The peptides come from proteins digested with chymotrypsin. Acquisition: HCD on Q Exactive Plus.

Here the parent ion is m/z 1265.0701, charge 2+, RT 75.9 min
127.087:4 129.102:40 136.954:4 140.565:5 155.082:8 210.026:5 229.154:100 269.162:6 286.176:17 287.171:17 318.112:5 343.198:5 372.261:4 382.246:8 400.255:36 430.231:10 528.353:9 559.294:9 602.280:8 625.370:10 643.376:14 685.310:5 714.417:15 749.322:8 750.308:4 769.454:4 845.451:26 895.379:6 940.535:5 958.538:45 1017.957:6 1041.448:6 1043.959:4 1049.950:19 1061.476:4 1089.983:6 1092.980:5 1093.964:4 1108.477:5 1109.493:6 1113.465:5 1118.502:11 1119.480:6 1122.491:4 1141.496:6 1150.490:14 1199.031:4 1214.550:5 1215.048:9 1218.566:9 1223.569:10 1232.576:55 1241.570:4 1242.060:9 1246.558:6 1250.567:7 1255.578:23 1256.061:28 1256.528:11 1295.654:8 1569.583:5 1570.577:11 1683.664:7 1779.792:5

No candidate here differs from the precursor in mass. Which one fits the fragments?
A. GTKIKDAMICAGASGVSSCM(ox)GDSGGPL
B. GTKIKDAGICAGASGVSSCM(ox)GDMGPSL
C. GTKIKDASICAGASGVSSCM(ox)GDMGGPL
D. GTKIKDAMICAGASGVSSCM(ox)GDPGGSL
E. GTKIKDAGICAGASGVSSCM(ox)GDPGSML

A, peptide GTKIKDAMICAGASGVSSCM(ox)GDSGGPL.

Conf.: 99%
Peak identities: y2 = 229.15 | b9 = 958.54 | b4 = 400.26 | precursor-H2O++ = 1256.06 | b8 = 845.45 | y3 = 286.18 | b3 = 287.17 | b7 = 714.42 | b6 = 643.38 | y5 = 430.23 | b6-H2O = 625.37 | b5 = 528.35 | y8 = 749.32 | b4-H2O = 382.25 | y7 = 602.28 | internal-GP = 155.08 | b3-H2O = 269.16 | b22-H2O++ = 1041.45 | b24-H2O++ = 1113.47 | internal-DAM = 318.11 | b9-H2O = 940.54 | y8-CH4SO = 685.31 | y4 = 343.20 | internal-GP-CO = 127.09 | b23++ = 1093.96 | b24++ = 1122.49 | a4 = 372.26